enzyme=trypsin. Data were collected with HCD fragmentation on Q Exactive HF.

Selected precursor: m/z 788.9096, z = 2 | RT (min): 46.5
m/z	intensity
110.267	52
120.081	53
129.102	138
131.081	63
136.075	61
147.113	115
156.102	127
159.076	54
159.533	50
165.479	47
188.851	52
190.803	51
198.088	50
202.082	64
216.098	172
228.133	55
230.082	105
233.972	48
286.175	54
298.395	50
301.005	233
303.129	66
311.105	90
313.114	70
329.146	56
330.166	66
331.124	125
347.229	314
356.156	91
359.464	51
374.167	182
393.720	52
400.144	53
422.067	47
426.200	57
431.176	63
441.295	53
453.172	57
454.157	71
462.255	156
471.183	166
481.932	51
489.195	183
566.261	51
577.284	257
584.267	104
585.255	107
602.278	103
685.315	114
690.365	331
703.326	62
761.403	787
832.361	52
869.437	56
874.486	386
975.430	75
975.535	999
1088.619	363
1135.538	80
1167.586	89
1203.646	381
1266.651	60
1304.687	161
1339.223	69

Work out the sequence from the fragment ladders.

Precursor neutral mass is 1575.805 Da (m/z 788.9096, charge state 2+).

y ions read from the C-terminal end; the starting point is water plus a proton (19.018):
y1 147.113: +128.095 = K
y? 347.229: +200.116 = a gap that may be L/I + S, or T + V (this step gives no order)
y? 462.255: +115.026 = D
y? 577.284: +115.029 = D
y? 690.365: +113.081 = L/I
y? 761.403: +71.038 = A
y? 874.486: +113.083 = L/I
y? 975.535: +101.049 = T
y? 1088.619: +113.084 = L/I
y? 1203.646: +115.027 = D
y? 1304.687: +101.041 = T
MH+ minus the last y ion: 272.12 = an open gap

Starting from a proton (1.007), the b series reads from the N-terminus:
b2 159.076: +158.069 = a gap that may be A + S, or G + T (this step gives no order)
b4 374.167: +215.091 = a gap that may be N + T, or Q + S (this step gives no order)
b5 489.195: +115.028 = D
b6 602.278: +113.083 = L/I
b7 703.326: +101.048 = T

b 159.076 plus y 1304.687 differs from the neutral mass plus two protons by 114.06 = N

Together the steps give {158.069}NTDLTLALDD{200.116}K, with each open stretch written as its mass. Any L could be I.

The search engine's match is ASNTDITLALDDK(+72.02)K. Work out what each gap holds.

Gap 158.069 -> AS (158.069)
Gap 200.116 -> K(+72.02) (200.116)
Total: 1575.799 Da calculated, 1575.805 Da from the precursor.

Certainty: 90%
Assigned peaks:
mz,ion
147.113,y1
347.229,y2
462.255,y3
577.284,y4
690.365,y5
761.403,y6
874.486,y7
975.535,y8
1088.619,y9
1203.646,y10
1304.687,y11
159.076,b2
374.167,b4
489.195,b5
602.278,b6
703.326,b7
129.102,y1-H2O
356.156,b4-H2O
471.183,b5-H2O
584.267,b6-H2O
585.255,b6-NH3
685.315,b7-H2O
869.437,b9-H2O
131.081,a2
198.088,NT-H2O internal
202.082,SN internal
216.098,NT internal
286.175,TLA internal
303.129,SNT internal
313.114,NTD-H2O internal
330.166,TDI internal
331.124,NTD internal
431.176,DDK(+72.02) internal